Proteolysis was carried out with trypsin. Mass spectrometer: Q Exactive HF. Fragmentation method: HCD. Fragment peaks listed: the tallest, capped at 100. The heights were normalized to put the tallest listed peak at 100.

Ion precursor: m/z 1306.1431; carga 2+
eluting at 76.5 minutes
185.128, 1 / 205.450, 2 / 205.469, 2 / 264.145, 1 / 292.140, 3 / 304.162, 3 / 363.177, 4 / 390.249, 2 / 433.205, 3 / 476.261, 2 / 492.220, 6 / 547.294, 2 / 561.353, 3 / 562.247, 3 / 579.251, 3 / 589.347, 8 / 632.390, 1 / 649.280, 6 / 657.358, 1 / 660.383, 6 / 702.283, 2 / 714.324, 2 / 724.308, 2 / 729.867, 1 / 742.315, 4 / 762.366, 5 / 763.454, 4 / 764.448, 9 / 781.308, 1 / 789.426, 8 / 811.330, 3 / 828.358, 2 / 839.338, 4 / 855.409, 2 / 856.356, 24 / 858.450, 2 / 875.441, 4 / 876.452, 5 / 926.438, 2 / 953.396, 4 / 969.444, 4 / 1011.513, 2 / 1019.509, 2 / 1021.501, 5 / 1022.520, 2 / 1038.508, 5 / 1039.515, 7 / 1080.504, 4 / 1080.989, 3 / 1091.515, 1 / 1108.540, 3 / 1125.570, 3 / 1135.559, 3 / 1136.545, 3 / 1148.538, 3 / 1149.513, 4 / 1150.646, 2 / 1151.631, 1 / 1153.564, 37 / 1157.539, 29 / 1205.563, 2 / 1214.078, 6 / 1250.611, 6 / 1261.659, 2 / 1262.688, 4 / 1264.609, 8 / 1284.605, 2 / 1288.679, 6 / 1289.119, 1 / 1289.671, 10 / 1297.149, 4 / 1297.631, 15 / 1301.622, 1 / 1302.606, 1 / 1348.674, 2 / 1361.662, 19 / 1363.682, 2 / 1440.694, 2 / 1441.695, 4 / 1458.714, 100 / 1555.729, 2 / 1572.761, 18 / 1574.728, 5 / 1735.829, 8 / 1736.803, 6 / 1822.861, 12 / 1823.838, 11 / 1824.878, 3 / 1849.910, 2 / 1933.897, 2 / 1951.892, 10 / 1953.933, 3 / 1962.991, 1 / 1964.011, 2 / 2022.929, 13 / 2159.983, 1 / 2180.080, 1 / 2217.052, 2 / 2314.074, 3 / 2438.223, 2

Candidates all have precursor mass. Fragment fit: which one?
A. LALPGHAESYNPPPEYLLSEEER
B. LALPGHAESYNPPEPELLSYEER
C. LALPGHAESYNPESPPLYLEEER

The answer is A, LALPGHAESYNPPPEYLLSEEER.

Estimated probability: 99%
Explained peaks: y2 304.162 | y3 433.205 | y4 562.247 | y5 649.280 | y6 762.366 | y7 875.441 | y8 1038.508 | y10 1264.609 | y11 1361.662 | y12 1458.714 | y12^2 729.867 | y13 1572.761 | y14 1735.829 | y15 1822.861 | y16 1951.892 | y17 2022.929 | y18 2159.983 | y18^2 1080.504 | y20 2314.074 | y20^2 1157.539 | y21^2 1214.078 | b2 185.128 | b6 589.347 | b7 660.383 | b8 789.426 | b9 876.452 | b10 1039.515 | b11 1153.564 | b12 1250.611 | b16 1736.803 | b17 1849.910 | b18 1962.991 | y12-H2O 1440.694 | y12-NH3 1441.695 | y16-H2O 1933.897 | y20-H2O^2 1148.538 | y21-NH3^2 1205.563 | b9-H2O 858.450 | b10-H2O 1021.501 | b11-H2O 1135.559 | b11-NH3 1136.545 | b15-H2O 1555.729 | a6 561.353 | a7 632.390 | a11 1125.570 | parent-H2O^2 1297.149 | parent-NH3^2 1297.631 | int PGH 292.140 | int PGHA 363.177 | int PGHAE 492.220 | int PGHAES 579.251